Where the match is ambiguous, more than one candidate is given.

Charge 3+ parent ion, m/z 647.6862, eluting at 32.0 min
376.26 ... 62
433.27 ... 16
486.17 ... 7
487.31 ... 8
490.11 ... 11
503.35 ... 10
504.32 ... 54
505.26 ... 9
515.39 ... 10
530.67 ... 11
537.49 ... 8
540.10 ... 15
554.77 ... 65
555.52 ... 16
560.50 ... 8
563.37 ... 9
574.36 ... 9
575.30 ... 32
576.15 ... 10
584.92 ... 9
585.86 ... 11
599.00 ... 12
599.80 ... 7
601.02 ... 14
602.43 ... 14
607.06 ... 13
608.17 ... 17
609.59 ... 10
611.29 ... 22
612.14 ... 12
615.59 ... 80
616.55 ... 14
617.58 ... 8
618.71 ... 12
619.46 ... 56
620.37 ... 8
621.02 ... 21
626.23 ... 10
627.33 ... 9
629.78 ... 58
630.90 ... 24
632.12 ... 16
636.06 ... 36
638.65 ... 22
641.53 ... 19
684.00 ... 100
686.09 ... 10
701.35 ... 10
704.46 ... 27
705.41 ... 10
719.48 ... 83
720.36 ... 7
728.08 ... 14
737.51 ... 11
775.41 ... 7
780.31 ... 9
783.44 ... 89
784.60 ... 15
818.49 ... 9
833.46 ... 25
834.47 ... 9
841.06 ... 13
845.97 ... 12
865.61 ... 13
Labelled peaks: 376.26 y_1, 433.27 b_6^2, 487.31 y_2-NH3, 504.32 y_2, 505.26 y_2 M+1, 537.49 b_3, 554.77 b_8^2, 575.30 y_3, 576.15 y_3 M+1, 619.46 b_9^2, 684.00 b_10^2, 704.46 y_4, 705.41 y_4 M+1, 719.48 b_11^2 or b_5-H2O, 737.51 b_5, 783.44 b_12^2, 833.46 y_5, 834.47 y_5 M+1
Proposed peptides:
- [+229.1629]-HVATVQNEEEAQK[+229.1629] (0.99)
Formula: C77[13C]8H139N21[15N]2O28; Monoisotopic mass: 1940.0369 Da; Precursor error: -0.1 ppm; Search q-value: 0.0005; From protein: Uncharacterized protein C1orf21 (C1orf21, Q9H246); Protein positions: 8-20; Neutral mass: 1940.037 Da

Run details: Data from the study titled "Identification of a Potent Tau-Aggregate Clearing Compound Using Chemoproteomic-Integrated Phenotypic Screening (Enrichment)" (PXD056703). Origin (species): Homo sapiens. Sample details: strain: SH-SY5Y; material: cell lysate; extract: streptavidin enrichment of probe-labelled proteins. Digestion: trypsin. The instrument in this experiment was Orbitrap Fusion Lumos; ions were fragmented by CID. Fragments were measured at unit resolution, so match them within 0.5 m/z.